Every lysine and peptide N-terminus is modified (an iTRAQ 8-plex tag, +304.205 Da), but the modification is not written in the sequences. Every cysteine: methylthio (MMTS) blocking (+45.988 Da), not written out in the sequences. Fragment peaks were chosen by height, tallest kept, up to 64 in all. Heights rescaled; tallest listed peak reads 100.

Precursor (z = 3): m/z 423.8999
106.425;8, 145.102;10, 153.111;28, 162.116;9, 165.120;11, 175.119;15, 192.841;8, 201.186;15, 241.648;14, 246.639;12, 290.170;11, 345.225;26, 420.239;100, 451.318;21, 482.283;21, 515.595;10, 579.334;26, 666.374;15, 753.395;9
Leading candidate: DPSSPHGIR - 50%; or DPSSPHGLR - 50%
The I/L forms fit the peaks equally well.
Observed mass: 1268.678 Da
Ions assigned (top candidate):
106.425;8 = unknown, 145.102;10 = unknown, 153.111;28 = unknown, 162.116;9 = unknown, 165.120;11 = unknown, 175.119;15 = y1+, 192.841;8 = unknown, 201.186;15 = unknown, 241.648;14 = y4++, 246.639;12 = unknown, 290.170;11 = y5++, 345.225;26 = y3+, 420.239;100 = b1+, 451.318;21 = unknown, 482.283;21 = y4+, 515.595;10 = unknown, 579.334;26 = y5+, 666.374;15 = y6+, 753.395;9 = y7+

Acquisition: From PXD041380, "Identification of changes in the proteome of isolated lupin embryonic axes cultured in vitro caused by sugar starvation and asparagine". Species in the dataset: Lupinus albus and Lupinus mutabilis. Recorded for this sample: material: embryonic axes; time: 96 h in vitro culture; medium: Heller medium. enzyme=trypsin. The instrument in this experiment was Q Exactive.